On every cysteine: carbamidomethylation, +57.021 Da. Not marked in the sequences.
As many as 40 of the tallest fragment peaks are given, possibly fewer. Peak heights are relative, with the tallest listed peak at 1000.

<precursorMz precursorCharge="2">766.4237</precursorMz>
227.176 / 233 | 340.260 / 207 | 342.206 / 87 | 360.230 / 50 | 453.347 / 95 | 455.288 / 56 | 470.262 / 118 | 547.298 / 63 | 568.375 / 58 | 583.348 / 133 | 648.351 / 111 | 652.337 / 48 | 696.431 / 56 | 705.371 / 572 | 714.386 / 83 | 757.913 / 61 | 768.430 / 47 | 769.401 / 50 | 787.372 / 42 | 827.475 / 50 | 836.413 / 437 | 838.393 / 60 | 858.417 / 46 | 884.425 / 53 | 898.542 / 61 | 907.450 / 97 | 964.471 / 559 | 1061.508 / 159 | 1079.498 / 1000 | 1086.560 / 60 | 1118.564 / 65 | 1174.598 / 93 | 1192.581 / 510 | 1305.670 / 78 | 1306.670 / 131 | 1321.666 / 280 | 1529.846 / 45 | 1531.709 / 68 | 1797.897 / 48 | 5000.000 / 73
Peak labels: y4+ 547.298, y5+ 648.351, y6+ 705.371, y7+ 836.413, y8+ 907.450, y9+ 964.471, y10+ 1079.498, y11+ 1192.581, y12+ 1305.670, b2+ 227.176, b3+ 340.260, b4+ 453.347, b5+ 568.375, b7+ 696.431, b8+ 827.475, precursor-NH3++ 757.913, int LIID 455.288
Assignment: ILIIDGAMGTMIQR, 99%
PTMs: none | Formula: C66H118N18O19S2 | Mass error: +4.3 ppm | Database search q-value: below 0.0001 | Neutral mass: 1530.833 Da | Order not shown by the fragments: M11-R14

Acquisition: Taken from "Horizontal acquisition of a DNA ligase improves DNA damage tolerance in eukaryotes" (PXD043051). The analysed material came from Adineta vaga. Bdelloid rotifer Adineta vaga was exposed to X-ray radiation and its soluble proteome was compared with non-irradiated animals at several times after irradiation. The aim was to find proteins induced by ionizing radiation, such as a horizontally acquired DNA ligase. Sample conditions: material: whole animal soluble protein extract. Enzymatic digestion was performed using trypsin. MS used: timsTOF Pro.